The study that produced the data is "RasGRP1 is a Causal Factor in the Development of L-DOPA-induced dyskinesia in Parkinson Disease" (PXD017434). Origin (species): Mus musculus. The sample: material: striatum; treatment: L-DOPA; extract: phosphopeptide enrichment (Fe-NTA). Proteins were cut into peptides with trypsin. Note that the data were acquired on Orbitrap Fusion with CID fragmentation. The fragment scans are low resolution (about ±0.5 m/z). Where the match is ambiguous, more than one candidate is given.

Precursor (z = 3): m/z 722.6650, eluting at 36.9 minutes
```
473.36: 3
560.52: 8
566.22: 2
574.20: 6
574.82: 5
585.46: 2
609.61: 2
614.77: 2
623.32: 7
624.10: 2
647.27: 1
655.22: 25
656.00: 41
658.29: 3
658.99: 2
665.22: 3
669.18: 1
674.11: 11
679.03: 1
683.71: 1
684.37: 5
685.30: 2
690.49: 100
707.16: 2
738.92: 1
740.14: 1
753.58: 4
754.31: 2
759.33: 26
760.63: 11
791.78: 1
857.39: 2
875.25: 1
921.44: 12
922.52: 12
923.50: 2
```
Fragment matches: 560.52 -> y16^3, 574.20 -> b10-H3PO4^2, 655.22 -> y13^2, 658.29 -> b12-H3PO4^2, 753.58 -> y7, 759.33 -> b6-H3PO4, 857.39 -> b6, 921.44 -> y9
Interpretation: [TMT6plex]-GSNSDS[Phospho]PPGHPAPAPSPER
Probability: 0.90
Chemical formula: C85[13C]4H138N26[15N]O34P
Calculated monoisotopic mass: 2164.9742 Da
Precursor error: -0.5 ppm
Share of listed intensity explained: 28%
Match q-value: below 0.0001
Taxon: Mus musculus
Measured neutral mass: 2164.973 Da
Order not fixed by the main ion series: G1-N3, S4-S6, P7-H10, P11-A12, P13-R19